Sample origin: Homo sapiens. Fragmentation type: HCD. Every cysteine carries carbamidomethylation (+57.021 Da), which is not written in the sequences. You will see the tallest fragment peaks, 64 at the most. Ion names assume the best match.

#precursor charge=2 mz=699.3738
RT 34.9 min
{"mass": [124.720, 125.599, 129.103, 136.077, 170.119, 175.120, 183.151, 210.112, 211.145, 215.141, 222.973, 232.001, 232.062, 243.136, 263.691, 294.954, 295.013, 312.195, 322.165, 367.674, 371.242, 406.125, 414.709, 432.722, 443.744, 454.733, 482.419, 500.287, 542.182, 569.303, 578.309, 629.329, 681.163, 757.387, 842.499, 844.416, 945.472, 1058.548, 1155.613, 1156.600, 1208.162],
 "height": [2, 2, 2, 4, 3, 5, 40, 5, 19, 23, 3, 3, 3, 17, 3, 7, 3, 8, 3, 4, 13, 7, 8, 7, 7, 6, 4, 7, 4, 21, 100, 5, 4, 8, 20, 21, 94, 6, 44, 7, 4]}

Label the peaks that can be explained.
175.120 is y1; 371.242 is y3; 500.287 is y4; 629.329 is y5; 757.387 is y6; 844.416 is y7; 945.472 is y8; 1058.548 is y9; 1155.613 is y10; 578.309 is y10(2+); 243.136 is b2; 569.303 is y10-H2O(2+); 215.141 is a2; 312.195 is a3; 183.151 is PI-CO internal; 211.145 is PI internal

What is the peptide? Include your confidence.
1) LEPITSQEEPVR, 0.99

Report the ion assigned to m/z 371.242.
m/z 371.242 is labelled y3, which refers to the last 3 residues (PVR), charge 1+.

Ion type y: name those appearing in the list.
y1, y3, y4, y5, y6, y7, y8, y9 and y10.

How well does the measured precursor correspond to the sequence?
Error +9.5 ppm vs. calculated m/z 699.3672.

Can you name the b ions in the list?
b2.